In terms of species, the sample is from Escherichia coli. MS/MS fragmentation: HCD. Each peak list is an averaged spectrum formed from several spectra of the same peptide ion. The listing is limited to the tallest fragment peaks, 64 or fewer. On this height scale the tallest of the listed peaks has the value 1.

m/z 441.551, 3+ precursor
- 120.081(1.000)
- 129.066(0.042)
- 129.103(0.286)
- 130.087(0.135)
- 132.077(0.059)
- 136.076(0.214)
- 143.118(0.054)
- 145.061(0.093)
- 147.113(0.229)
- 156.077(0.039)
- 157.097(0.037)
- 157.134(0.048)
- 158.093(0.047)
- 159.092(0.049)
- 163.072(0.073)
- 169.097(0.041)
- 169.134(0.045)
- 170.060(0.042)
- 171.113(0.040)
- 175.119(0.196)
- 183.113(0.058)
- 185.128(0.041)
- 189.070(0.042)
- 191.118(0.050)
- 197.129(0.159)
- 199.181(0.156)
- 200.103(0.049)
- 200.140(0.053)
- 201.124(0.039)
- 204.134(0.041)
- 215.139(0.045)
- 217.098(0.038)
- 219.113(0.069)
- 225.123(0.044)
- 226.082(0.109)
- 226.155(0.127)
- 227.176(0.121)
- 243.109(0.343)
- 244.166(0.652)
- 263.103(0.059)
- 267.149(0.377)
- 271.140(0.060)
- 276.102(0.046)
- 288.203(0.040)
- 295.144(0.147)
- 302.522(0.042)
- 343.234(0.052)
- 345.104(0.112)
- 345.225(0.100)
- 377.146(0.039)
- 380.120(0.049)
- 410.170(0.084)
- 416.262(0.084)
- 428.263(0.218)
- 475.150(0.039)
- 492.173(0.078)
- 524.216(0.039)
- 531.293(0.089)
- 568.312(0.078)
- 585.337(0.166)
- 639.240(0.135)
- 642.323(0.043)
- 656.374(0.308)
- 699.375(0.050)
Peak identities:
y(1) +K	147.113
y(2) +P	244.166
y(3) +V	343.234
y(5) +NQ	585.337
b(2) +FF	295.144
b(3) +D	410.170
b(4) +N	524.216
b(5) +D	639.240
y(1)-H2O	129.103
y(1)-NH3	130.087
y(2)-H2O	226.155
y(5)-NH3	568.312
a(2)	267.149
internal VP-CO	169.134
internal VP	197.129
internal NQ	243.109
internal FD	263.103
internal DND	345.104
internal FDN	377.146
internal FDND	492.173
immonium F	120.081
Likeliest peptide: FFDNDVNQVPK (high)
Mods: none; Molecular formula: C60H87N15O19; Calculated monoisotopic mass: 1321.6303 Da; Share of listed intensity explained: 58%; Backbone bonds with an ion: 8 of 10; Protein match: Glucosamine-6-phosphate deaminase (nagB, P0A759); Location: 173-183; Taxon: Escherichia coli; Order not fixed by the main ion series: N7-Q8